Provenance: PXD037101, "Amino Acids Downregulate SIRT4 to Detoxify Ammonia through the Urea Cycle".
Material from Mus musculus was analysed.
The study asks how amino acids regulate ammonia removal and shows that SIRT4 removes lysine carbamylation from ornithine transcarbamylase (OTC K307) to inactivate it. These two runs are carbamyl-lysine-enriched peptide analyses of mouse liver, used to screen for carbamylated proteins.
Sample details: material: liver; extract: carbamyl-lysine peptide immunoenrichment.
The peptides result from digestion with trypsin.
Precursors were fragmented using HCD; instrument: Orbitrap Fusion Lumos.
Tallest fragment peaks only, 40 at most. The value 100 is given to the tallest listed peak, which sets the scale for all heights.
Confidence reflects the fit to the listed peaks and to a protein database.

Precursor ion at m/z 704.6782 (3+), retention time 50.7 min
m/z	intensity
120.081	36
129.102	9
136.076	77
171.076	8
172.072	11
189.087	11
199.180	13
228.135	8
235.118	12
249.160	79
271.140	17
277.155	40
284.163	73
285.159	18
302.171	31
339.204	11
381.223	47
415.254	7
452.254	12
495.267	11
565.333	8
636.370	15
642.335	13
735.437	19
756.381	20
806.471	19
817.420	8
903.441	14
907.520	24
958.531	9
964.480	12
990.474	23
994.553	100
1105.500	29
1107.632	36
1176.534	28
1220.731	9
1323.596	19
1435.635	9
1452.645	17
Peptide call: YLLNGVEFADSFNFNPHK (99%)
Chemical formula: C99H138N24O28 | Calculated monoisotopic mass: 2111.0112 Da | Error: +0.7 ppm | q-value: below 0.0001 | Neutral mass: 2111.013 Da | Residues the ladder does not order: Y1-L2, L3-V6, P16-K18
Marked peaks: 381.22 y3; 495.27 y4; 642.34 y5; 756.38 y6; 903.44 y7; 990.47 y8; 1105.50 y9; 1176.53 y10; 1323.60 y11; 1452.65 y12; 277.16 b2; 129.10 y1-H2O; 1435.64 y12-NH3; 249.16 a2; 172.07 int NG; 228.14 int LN; 235.12 int PH; 271.14 int NGV; 120.08 imm. F; 136.08 imm. Y
Looks chimeric with: STLISTAVALAAYK/2 at m/z 704.91, with 189.09 b2; 302.17 b3; 415.25 b4; 565.33 y5; 636.37 y6; 735.44 y7; 806.47 y8; 907.52 y9; 994.55 y10; 1107.63 y11